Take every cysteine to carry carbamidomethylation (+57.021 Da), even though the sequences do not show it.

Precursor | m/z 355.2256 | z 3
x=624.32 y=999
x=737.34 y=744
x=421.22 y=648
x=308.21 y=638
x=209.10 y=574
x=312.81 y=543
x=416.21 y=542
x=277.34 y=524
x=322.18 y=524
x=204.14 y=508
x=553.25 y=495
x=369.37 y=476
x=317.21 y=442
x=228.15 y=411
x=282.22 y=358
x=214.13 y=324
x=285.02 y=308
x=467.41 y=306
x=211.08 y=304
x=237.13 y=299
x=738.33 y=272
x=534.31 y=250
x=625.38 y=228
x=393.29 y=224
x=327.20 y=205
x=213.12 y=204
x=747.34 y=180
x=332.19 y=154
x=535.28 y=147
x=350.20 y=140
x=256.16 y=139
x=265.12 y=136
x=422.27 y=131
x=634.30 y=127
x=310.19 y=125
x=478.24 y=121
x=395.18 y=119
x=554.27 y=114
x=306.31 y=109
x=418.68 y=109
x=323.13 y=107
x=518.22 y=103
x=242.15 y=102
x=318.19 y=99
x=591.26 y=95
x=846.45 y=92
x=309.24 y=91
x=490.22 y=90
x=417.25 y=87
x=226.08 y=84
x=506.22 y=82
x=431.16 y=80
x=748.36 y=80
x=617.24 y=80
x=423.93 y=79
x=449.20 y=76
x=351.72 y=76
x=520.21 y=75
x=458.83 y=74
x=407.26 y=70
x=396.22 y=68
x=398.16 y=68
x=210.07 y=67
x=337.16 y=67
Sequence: LNVLAHVLGK
Probability: 0.99
Could also be: none close
Formula: C49H86N14O12; Monoisotopic mass: 1062.6550 Da; Mass error: +0.0 ppm; Matched intensity: 54%; Protein match: 2-oxoglutarate dehydrogenase E1 component (odhA, P23129); Position in protein: 252-261; Order not fixed by the main ion series: L1-N2, G9-K10
Fragment ions:
x=624.32 y=999 "y6"
x=737.34 y=744 "y7"
x=421.22 y=648 "n/a"
x=308.21 y=638 "n/a"
x=209.10 y=574 "y6+++ or y4++"
x=312.81 y=543 "y6++"
x=416.21 y=542 "y4"
x=277.34 y=524 "y5++"
x=322.18 y=524 "n/a"
x=204.14 y=508 "y2"
x=553.25 y=495 "y5"
x=369.37 y=476 "y7++"
x=317.21 y=442 "y3"
x=228.15 y=411 "b2"
x=282.22 y=358 "n/a"
x=214.13 y=324 "n/a"
x=285.02 y=308 "n/a"
x=467.41 y=306 "n/a"
x=211.08 y=304 "b2-NH3"
x=237.13 y=299 "n/a"
x=738.33 y=272 "y7 iso1"
x=534.31 y=250 "n/a"
x=625.38 y=228 "y6 iso1"
x=393.29 y=224 "n/a"
x=327.20 y=205 "b3"
x=213.12 y=204 "n/a"
x=747.34 y=180 "b7"
x=332.19 y=154 "n/a"
x=535.28 y=147 "n/a"
x=350.20 y=140 "n/a"
x=256.16 y=139 "b5++"
x=265.12 y=136 "n/a"
x=422.27 y=131 "n/a"
x=634.30 y=127 "n/a"
x=310.19 y=125 "b3-NH3"
x=478.24 y=121 "n/a"
x=395.18 y=119 "n/a"
x=554.27 y=114 "y5 iso1"
x=306.31 y=109 "n/a"
x=418.68 y=109 "y8++"
x=323.13 y=107 "n/a"
x=518.22 y=103 "n/a"
x=242.15 y=102 "n/a"
x=318.19 y=99 "n/a"
x=591.26 y=95 "n/a"
x=846.45 y=92 "n/a"
x=309.24 y=91 "n/a"
x=490.22 y=90 "n/a"
x=417.25 y=87 "y4 iso1"
x=226.08 y=84 "n/a"
x=506.22 y=82 "n/a"
x=431.16 y=80 "n/a"
x=748.36 y=80 "b7 iso1"
x=617.24 y=80 "n/a"
x=423.93 y=79 "n/a"
x=449.20 y=76 "n/a"
x=351.72 y=76 "n/a"
x=520.21 y=75 "n/a"
x=458.83 y=74 "n/a"
x=407.26 y=70 "n/a"
x=396.22 y=68 "n/a"
x=398.16 y=68 "y4-H2O"
x=210.07 y=67 "n/a"
x=337.16 y=67 "n/a"

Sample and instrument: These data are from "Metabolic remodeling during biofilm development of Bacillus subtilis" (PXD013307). Species of origin: Bacillus subtilis subsp. subtilis NCIB 3610 = ATCC 6051 = DSM 10. Recorded for this sample: strain: NCIB 3610; material: pellicle biofilm cells; time: 28 h. The peptides come from proteins digested with trypsin. Fragmented by HCD. Fragment masses are of low resolution, good to about 0.5 m/z.